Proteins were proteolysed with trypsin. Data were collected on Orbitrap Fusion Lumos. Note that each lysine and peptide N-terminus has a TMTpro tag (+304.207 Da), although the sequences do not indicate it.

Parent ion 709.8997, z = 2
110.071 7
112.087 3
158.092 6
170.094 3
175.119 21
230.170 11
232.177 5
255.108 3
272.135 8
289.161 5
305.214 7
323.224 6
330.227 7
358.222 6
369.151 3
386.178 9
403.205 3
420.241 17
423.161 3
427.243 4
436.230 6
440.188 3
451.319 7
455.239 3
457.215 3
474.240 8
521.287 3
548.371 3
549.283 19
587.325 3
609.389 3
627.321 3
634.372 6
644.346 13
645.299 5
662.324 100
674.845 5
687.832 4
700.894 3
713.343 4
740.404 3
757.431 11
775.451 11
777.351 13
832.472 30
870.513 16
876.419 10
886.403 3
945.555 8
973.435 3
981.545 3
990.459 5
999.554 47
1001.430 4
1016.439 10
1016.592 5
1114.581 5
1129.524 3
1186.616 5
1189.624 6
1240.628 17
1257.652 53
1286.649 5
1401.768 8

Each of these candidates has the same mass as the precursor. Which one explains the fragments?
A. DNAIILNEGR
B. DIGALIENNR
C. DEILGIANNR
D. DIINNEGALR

C
Ion matches (b and y): 3 for A, 6 for B, 15 for C and 3 for D.

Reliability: high
Assigned peaks: y9 = 999.55, b5 = 832.47, y1 = 175.12, b2 = 549.28, b1 = 420.24, y8 = 870.51, y6 = 644.35, b4 = 775.45, y7 = 757.43, y3-NH3 = 386.18, y4 = 474.24, y2-NH3 = 272.14, b6 = 945.56, tag ion = 305.21, y1-NH3 = 158.09, a3 = 634.37, y2 = 289.16, b7 = 1016.59, y8-NH3++ = 427.24, y4-NH3 = 457.22, p-H2O++ = 700.89, y6-NH3 = 627.32, y9-H2O = 981.55, y5 = 587.33, a2 = 521.29, y3 = 403.21, Imm-R-NH3 = 112.09, y7-NH3 = 740.40